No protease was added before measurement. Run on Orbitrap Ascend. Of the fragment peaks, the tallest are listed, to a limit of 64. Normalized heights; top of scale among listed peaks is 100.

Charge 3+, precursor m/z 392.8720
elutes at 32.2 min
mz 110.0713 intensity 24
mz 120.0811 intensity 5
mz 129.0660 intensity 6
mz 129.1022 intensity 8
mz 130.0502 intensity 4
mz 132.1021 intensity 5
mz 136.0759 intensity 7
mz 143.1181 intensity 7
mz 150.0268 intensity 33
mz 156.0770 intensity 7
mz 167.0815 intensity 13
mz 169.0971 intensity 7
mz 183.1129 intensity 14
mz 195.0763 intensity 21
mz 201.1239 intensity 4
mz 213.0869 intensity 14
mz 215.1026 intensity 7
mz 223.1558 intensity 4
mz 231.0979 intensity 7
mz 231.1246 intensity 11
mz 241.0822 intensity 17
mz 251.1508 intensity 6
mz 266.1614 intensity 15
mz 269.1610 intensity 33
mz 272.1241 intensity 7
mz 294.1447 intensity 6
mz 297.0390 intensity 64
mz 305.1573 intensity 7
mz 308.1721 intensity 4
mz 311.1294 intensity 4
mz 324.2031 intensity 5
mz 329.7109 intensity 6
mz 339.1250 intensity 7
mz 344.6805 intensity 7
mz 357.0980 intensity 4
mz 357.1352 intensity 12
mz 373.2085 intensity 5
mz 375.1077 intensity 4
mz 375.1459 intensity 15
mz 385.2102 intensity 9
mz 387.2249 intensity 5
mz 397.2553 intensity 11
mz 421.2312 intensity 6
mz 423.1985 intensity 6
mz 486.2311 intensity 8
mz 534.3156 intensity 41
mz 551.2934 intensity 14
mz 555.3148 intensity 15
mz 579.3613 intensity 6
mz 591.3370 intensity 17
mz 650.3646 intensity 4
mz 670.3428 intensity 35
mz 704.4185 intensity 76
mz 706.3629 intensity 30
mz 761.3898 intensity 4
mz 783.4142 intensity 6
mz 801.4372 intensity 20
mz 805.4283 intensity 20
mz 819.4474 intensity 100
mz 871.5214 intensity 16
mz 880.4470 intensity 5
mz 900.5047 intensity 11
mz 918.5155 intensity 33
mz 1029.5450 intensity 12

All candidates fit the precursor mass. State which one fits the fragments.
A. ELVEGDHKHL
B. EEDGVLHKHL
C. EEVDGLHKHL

C, sequence EEVDGLHKHL. Matching the b and y ions to the spectrum gives 5 for A, 6 for B and 8 for C.

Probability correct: 0.99
Fragment annotation:
mz,ion
819.4474,y7
704.4185,y6
534.3156,y4
269.1610,y2
918.5155,y8
110.0713,imm H
801.4372,y7-H2O
241.0822,b2-H2O
266.1614,int. HK
1029.5450,y9-H2O
900.5047,y8-H2O
397.2553,y3
385.2102,int. VDGL
272.1241,int. VDG
231.0979,a2
215.1026,int. VD
251.1508,y2-H2O
423.1985,int. DGLH
324.2031,y5 2+
132.1021,y1
308.1721,int. GLH